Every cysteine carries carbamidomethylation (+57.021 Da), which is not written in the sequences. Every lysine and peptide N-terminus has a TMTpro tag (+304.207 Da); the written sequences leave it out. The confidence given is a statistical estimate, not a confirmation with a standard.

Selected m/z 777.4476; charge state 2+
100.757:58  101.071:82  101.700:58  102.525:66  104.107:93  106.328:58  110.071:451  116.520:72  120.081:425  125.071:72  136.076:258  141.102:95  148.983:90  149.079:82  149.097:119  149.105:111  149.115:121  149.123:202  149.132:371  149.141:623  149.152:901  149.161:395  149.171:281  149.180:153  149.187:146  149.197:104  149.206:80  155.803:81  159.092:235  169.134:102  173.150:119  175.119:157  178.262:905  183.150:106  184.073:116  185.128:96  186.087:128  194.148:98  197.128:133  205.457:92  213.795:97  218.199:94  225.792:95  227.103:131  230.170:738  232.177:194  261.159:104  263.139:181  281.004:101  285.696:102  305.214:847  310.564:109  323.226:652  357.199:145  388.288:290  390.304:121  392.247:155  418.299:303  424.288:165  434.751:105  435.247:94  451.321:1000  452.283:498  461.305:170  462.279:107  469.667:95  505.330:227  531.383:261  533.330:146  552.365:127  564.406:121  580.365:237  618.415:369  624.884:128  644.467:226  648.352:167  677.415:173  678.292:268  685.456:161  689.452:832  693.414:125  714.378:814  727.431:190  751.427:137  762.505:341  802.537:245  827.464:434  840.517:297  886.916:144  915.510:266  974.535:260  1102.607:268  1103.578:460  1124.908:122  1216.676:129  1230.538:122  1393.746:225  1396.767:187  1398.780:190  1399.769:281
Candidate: FFDLFEK (99%)
Molecular formula: C64[13C]14H114N10[15N]4O18
Matched intensity: 25%
Bond coverage: 5 of 6
From protein: Inositol hexakisphosphate and diphosphoinositol-pentakisphosphate kinase 2 (Ppip5k2, Q6ZQB6)
Measured neutral mass: 1552.881 Da
Order not fixed by the main ion series: F2-D3
What each peak is:
451.321 y1
580.365 y2
727.431 y3
840.517 y4
1102.607 y6
452.283 b1
714.378 b3
827.464 b4
974.535 b5
1103.578 b6
424.288 a1
120.081 imm(F)
305.214 cleaved tag

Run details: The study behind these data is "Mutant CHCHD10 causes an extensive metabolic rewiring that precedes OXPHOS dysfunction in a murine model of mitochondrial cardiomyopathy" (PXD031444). Organism of origin: Mus musculus. Recorded for this sample: material: heart. For digestion, trypsin was used. Tandem mass spectra were obtained on Orbitrap Fusion Lumos by means of HCD fragmentation.